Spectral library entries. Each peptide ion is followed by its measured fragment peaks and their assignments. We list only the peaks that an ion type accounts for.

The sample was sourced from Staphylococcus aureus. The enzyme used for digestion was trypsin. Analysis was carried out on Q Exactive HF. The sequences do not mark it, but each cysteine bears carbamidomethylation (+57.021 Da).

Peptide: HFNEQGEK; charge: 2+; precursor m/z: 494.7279
84.045, 151 = E-H2O immonium;
84.081, 248 = K-NH3 immonium;
101.071, 62 = Q immonium;
102.055, 125 = E immonium;
110.072, 1000 = H immonium;
120.081, 113 = F immonium;
129.102, 286 = y1-H2O;
130.086, 197 = y1-NH3;
147.113, 231 = y1;
187.072, 24 = int. GE;
257.140, 229 = a2;
262.119, 42 = int. FN;
285.135, 187 = b2;
315.131, 26 = int. EQG;
333.177, 94 = y3;
381.167, 77 = b3-H2O;
391.161, 27 = int. FNE;
399.178, 27 = b3;
443.226, 25 = y4-H2O;
444.208, 47 = y4-NH3;
461.235, 35 = y4;
528.220, 54 = b4;
590.279, 31 = y5;
704.321, 59 = y6;
851.390, 67 = y7
Probability correct: 99%

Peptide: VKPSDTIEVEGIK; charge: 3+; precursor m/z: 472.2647
102.055, 313 = E immonium;
129.103, 1000 = y1-H2O;
130.087, 357 = y1-NH3;
147.113, 537 = y1;
260.197, 246 = y2;
300.119, 234 = int. PSD;
300.155, 181 = int. EGI;
317.219, 357 = y3;
401.166, 186 = int. PSDT;
428.251, 121 = y4-H2O;
446.263, 228 = y4;
545.333, 131 = y5;
674.373, 312 = y6
Probability correct: 99%

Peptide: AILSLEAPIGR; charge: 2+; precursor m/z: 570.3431
86.097, 994 = L/I immonium;
157.134, 1000 = a2;
158.093, 39 = y1-NH3;
173.129, 161 = int. LS-CO;
175.119, 120 = y1;
183.113, 32 = int. LS-H2O;
183.149, 105 = int. PI-CO;
185.129, 655 = b2;
201.124, 200 = int. LS;
211.144, 65 = int. PI;
215.114, 34 = y2-NH3;
215.139, 30 = int. LE-CO;
232.140, 60 = y2;
243.134, 56 = int. LE;
296.197, 100 = int. ILS-H2O;
298.213, 63 = b3;
314.172, 34 = int. LEA;
314.207, 28 = int. ILS;
330.166, 58 = int. SLE;
367.234, 111 = b4-H2O;
385.244, 60 = b4;
401.203, 46 = int. SLEA;
425.250, 142 = y4-NH3;
442.277, 360 = y4;
496.284, 33 = y5-NH3;
513.315, 627 = y5;
624.347, 91 = y6-H2O;
642.357, 467 = y6;
755.441, 295 = y7;
824.461, 31 = y8-H2O;
842.473, 587 = y8;
955.558, 304 = y9
Probability correct: 99%